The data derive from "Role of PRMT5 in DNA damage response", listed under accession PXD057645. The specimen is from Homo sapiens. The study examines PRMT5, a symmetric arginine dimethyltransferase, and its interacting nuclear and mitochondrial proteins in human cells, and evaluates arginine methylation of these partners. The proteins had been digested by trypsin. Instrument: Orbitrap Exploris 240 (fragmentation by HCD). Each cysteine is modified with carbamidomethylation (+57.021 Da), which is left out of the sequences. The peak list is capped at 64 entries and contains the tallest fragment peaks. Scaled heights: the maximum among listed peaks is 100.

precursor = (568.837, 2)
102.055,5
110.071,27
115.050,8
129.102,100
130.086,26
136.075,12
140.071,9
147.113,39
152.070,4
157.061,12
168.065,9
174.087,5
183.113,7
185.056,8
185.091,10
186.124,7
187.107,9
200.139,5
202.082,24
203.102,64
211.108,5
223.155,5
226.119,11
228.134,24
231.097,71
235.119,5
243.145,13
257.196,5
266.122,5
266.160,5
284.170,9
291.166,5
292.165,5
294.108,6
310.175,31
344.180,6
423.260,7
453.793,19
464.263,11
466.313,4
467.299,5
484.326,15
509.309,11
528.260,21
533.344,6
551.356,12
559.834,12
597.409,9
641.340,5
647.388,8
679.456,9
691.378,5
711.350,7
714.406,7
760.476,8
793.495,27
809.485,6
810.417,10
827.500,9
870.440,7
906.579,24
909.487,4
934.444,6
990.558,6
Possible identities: {"TEINKKIYK": "very strong"}
Mods: none | Elemental formula: C52H89N13O15 | Monoisotopic mass: 1135.6601 Da | Source protein: Large ribosomal subunit protein uL3 (RPL3, P39023) | Position in protein: 278-286 | Organism: Homo sapiens | Measured neutral mass: 1135.659 Da | Order not fixed by the main ion series: T1-E2
Peak identities: 129.10: y1-H2O, 231.10: b2, 203.10: a2, 147.11: y1, 310.18: y2, 793.50: y6, 130.09: y1-NH3, 906.58: y7, 228.13: internal IN, 453.79: y7²⁺, 484.33: internal INKK, 243.15: internal NK, 559.83: prec-H2O²⁺, 136.08: Imm-Y, 551.36: y4, 509.31: y8-H2O²⁺, 679.46: y5, 827.50: b7, 423.26: y3, 714.41: b6, 990.56: b8, 344.18: b3, 533.34: y4-H2O, 809.49: b7-H2O, 257.20: internal KK, 292.17: y2-H2O, 102.06: Imm-E, 200.14: internal IN-CO